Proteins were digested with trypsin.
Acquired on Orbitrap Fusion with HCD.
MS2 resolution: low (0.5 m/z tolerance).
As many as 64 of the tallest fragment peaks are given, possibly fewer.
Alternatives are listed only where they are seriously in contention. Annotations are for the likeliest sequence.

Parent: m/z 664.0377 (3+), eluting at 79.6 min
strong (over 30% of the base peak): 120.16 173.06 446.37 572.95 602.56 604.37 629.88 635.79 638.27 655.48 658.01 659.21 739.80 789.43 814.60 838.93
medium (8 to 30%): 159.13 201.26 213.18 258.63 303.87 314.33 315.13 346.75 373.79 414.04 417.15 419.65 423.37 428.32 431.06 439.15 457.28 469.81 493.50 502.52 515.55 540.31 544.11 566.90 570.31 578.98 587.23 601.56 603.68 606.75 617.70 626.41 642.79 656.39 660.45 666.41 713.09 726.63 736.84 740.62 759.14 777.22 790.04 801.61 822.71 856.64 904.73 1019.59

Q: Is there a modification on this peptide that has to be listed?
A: Modifications to report: none.

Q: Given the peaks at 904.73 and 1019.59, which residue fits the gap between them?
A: The residue mass of aspartate (D) is 115.03, which matches the gap of 114.86.

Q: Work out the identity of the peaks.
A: 120.16 (Imm-F), 201.26 (b2+), 314.33 (b3+), 373.79 (y7++), 428.32 (y4-H2O+), 446.37 (y4+), 544.11 (b10++), 566.90 (y11++), 602.56 (y12++), 666.41 (y13++), 739.80 (y14++), 789.43 (y15++), 801.61 (b16++), 838.93 (y16++), 904.73 (y9+), 1019.59 (y10+)

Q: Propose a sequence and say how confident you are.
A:
1. SLLVVFQAIDTGGKDGTIR (99%)

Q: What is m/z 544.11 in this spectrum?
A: It is b10++ at m/z 544.11: the first 10 residues (SLLVVFQAID), charge 2+.

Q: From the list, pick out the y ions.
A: y4, y7, y9, y10, y11, y12, y13, y14, y15 and y16.